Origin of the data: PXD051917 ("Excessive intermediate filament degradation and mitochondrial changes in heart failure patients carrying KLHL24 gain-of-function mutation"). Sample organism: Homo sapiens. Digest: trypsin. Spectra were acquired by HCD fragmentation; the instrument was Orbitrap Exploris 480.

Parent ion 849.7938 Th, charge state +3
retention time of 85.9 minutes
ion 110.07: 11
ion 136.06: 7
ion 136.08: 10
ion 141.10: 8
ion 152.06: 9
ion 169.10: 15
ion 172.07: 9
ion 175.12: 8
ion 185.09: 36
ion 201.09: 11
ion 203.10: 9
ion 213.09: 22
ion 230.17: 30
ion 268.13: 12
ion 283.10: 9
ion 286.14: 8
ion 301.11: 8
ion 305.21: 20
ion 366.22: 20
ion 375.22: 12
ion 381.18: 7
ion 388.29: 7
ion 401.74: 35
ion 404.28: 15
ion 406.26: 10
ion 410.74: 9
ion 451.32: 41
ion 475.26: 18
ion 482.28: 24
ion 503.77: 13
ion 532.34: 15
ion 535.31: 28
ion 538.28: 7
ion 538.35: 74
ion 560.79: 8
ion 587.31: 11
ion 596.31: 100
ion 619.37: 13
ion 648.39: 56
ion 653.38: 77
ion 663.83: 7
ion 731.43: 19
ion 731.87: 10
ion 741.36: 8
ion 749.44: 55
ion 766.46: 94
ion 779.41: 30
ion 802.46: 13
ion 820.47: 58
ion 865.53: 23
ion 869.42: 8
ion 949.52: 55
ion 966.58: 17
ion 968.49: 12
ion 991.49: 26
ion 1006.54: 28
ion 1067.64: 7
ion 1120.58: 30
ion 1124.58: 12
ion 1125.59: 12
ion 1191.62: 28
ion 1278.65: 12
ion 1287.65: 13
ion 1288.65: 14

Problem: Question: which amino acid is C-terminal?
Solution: Lysine, i.e. K.

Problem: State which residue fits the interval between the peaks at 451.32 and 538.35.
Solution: The gap equals 87.03 and corresponds to serine (S), which has a residue mass of 87.03.

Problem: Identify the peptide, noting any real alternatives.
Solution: [TMTpro]-TEITAEGNASTTTTVIDSK[TMTpro]
Reliability: secure
Alternatives: none close

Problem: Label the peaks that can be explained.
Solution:
y4	766.46
y3	653.38
y2	538.35
b5	820.47
b3	648.39
b4	749.44
b6	949.52
y1	451.32
int. TT-H2O	185.09
b8	1120.58
b7	1006.54
b2	535.31
b9	1191.62
y5	865.53
intact tag	305.21
b4-H2O	731.43
y6	966.58
b5-H2O	802.46
b10	1278.65
y4-NH3++	375.22
int. AE	201.09
b1	406.26
int. GN	172.07
int. EGN-H2O	283.10
int. TT	203.10
int. EGN	301.11
y7	1067.64
Probable second peptide in the scan: [TMTpro]-VQSC[Carbamidomethyl]PDPAVYGVVQSGDHIGR, charge 3, m/z 849.10; its peaks: y1 175.12, y4 482.28, b2 532.34, b3 619.37, y7 741.36, b4 779.41, y8 869.42, y9 968.49, b6 991.49, y11 1124.58, y12 1287.65